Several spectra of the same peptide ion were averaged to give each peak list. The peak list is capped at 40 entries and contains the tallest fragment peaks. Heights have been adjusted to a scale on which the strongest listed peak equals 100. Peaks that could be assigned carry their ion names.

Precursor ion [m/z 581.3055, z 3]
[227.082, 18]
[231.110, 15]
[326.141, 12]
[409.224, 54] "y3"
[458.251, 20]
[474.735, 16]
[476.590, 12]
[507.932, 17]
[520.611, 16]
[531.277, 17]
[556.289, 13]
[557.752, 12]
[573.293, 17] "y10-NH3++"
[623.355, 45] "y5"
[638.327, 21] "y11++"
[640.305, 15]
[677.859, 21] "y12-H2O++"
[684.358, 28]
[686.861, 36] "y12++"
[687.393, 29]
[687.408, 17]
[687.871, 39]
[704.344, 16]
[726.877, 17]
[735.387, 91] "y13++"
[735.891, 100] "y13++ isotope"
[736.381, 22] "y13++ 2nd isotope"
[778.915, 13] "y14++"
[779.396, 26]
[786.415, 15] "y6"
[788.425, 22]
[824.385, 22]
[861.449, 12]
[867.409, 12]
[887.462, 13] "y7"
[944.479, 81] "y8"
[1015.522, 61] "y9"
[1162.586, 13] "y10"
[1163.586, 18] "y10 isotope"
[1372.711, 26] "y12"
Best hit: ANSPPLFAGTYTLHPR (0.99)
Mods: none
Chemical formula: C80H120N22O22
Theoretical neutral mass: 1740.8948 Da
Matched intensity: 61%
Order taken from the database: A1-N2, T12-L13, H14-R16

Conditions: Species: Zea mays. Fragmentation = CID.